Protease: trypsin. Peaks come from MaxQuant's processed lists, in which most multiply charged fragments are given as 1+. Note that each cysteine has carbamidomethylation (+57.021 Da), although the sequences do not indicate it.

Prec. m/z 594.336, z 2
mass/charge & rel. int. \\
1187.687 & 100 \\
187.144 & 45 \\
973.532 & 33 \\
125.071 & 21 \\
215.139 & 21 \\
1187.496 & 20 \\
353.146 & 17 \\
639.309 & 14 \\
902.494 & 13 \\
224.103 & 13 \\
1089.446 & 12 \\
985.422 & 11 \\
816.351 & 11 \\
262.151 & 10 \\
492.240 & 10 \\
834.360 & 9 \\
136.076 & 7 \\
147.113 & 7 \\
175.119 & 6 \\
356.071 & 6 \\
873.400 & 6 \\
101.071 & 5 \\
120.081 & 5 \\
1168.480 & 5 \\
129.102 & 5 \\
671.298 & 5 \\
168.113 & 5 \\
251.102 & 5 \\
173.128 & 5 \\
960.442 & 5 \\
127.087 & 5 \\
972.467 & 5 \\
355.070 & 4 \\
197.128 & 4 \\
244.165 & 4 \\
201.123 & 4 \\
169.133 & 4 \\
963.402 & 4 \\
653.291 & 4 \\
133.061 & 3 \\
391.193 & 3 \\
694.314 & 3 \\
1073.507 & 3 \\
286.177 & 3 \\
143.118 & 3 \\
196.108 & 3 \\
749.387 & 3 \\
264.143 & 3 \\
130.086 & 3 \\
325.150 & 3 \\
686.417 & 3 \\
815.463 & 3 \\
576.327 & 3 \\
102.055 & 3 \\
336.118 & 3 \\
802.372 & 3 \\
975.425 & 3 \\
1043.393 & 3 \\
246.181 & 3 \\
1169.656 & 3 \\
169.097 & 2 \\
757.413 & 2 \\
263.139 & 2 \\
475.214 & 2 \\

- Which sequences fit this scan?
  TLASEQAQIVK
Reliability: firm, 99%

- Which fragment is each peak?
  147.11 -> y1, 246.18 -> y2, 686.42 -> y6, 815.46 -> y7, 902.49 -> y8, 973.53 -> y9, 215.14 -> b2, 286.18 -> b3, 129.10 -> y1-H2O, 130.09 -> y1-NH3, 197.13 -> b2-H2O, 187.14 -> a2, 101.07 -> Q immonium, 102.06 -> E immonium

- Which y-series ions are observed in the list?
  y1, y2, y6, y7, y8 and y9.

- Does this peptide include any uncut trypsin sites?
  None present.

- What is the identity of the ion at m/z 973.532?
  The peak at m/z 973.532 is assigned to y9, which represents the last 9 residues (ASEQAQIVK), charge 1+.